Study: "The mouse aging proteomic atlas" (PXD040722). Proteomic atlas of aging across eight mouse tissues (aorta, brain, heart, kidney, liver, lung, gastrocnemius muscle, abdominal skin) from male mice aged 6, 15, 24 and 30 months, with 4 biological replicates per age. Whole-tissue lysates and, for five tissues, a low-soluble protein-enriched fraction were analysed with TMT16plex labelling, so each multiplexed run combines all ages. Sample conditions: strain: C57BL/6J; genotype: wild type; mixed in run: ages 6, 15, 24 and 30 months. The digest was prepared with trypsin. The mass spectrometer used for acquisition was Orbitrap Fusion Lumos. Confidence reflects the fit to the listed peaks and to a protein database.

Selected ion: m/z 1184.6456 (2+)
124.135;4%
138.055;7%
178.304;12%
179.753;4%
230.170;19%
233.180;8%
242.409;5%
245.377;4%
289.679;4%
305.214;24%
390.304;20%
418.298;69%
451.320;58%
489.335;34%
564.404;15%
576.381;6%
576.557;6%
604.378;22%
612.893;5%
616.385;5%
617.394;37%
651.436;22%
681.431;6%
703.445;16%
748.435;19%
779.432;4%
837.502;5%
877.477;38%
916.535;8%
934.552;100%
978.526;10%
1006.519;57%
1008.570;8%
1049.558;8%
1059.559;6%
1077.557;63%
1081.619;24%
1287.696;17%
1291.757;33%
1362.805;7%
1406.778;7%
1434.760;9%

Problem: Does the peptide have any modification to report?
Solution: Yes. Modification entry: a TMTpro tag on the N-terminus and a TMTpro tag on K16.

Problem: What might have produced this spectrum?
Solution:
1. [+304.2071]-LAQMEEAPLFPGESIK[+304.2071] (confidence 90%)

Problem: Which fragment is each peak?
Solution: 451.320 -> y1+; 564.404 -> y2+; 651.436 -> y3+; 837.502 -> y5+; 934.552 -> y6+; 1081.619 -> y7+; 1291.757 -> y9+; 1362.805 -> y10+; 418.298 -> b1+; 489.335 -> b2+; 617.394 -> b3+; 748.435 -> b4+; 877.477 -> b5+; 1006.519 -> b6+; 1077.557 -> b7+; 1287.696 -> b9+; 1434.760 -> b10+; 916.535 -> y6-H2O+; 390.304 -> a1+; 978.526 -> a6+; 1049.558 -> a7+; 305.214 -> intact tag

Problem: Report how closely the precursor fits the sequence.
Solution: Theoretical m/z = 1184.6575, thus error = -10.1 ppm.

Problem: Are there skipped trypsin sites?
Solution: None.

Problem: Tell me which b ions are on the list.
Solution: b1, b2, b3, b4, b5, b6, b7, b9 and b10.